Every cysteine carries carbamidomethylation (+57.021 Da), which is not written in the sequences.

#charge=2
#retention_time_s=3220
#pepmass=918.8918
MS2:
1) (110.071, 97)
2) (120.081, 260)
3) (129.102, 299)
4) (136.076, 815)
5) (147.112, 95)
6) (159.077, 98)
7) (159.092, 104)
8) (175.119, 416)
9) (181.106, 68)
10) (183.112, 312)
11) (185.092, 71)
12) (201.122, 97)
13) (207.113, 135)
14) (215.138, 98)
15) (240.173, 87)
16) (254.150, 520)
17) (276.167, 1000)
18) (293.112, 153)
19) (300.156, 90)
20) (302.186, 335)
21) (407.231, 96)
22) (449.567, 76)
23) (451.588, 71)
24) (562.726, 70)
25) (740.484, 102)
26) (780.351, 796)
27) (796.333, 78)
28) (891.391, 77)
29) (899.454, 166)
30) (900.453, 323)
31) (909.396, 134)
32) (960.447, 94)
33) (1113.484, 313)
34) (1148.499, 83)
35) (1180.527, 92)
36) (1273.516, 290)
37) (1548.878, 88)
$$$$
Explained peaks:
ion	m/z
y1+	175.119
y2+	276.167
y6+	780.351
y7+	909.396
y9+	1113.484
y10+	1273.516
b2+	201.122
y7-H2O+	891.391
b2-H2O+	183.112
b3-H2O+	254.150
internal SA	159.077
internal YE	293.112
immonium F	120.081
immonium Y	136.076
Likeliest peptide: LSAYECGFEPYEDTR
Match confidence: high, 99%
Chemical formula: C80H113N19O29S; Bond coverage: 7 of 14; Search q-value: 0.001; Protein match: NADH-ubiquinone oxidoreductase chain 3 (nad3, F1DGM6); Residues: 47-61

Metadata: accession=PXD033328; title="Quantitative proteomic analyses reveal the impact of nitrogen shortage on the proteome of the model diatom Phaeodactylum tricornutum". This one is from Phaeodactylum tricornutum. 20 µg protein stacked in NuPAGE gel, in-gel trypsin digestion, tip-based strong cation exchange into 4 fractions, C18 desalting; nanoLC (Reprosil C18, 140 min gradient) on Q Exactive HF, data-dependent MS/MS. Sample conditions: strain: Pt1 CCMP2561; material: cells; time: 7 days. Enzyme: trypsin. The instrument was Q Exactive HF, and the fragmentation method was HCD.